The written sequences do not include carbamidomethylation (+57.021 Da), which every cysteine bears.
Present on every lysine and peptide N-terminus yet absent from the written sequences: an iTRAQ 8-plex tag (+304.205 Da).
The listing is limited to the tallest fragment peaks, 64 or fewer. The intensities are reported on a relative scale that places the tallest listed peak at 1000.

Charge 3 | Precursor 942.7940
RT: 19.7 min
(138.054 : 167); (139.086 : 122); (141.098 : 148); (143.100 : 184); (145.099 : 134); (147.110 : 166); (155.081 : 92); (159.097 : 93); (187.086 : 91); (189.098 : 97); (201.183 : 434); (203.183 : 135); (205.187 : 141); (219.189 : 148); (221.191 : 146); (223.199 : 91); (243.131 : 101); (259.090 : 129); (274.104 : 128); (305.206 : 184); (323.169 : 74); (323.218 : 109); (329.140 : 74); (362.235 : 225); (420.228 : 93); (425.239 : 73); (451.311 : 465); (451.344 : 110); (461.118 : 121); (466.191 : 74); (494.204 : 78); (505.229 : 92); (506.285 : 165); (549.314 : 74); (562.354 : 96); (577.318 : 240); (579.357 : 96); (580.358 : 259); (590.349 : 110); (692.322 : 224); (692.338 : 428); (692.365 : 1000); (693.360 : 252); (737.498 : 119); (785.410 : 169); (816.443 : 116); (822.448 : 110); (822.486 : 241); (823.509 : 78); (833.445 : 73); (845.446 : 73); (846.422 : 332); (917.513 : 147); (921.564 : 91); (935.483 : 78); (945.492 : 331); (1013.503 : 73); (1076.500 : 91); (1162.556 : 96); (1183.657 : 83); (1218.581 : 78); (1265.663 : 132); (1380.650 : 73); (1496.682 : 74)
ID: GSGADPGVSEGLDDDDNVELEK
Conf.: firm, 99%
PTMs: only the fixed ones
Molecular formula: C103[13C]14H188N30[15N]2O48
Theoretical neutral mass: 2825.3664 Da
Precursor mass error: -2.2 ppm
Matched intensity: 37%
Bond coverage: 12 of 21
Taxon: Arachis hypogaea
Measured neutral mass: 2825.360 Da
Ions assigned: 274.104 is internal SEG; 362.235 is b_1; 451.311 is y_1; 506.285 is b_3; 562.354 is y_2-H2O; 577.318 is b_4; 580.358 is y_2; 692.365 is b_5; 822.486 is y_4; 846.422 is b_7; 921.564 is y_5; 945.492 is b_8; 1218.581 is b_11; 1265.663 is y_8

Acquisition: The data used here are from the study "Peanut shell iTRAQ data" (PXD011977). The sample analysed here came from Arachis hypogaea. Sample details: run type: fraction series; material: shell; extract: high-pH reversed-phase peptide fraction; itraq channels: mixed treatment conditions. For digestion, trypsin was used. The data come from TripleTOF 5600.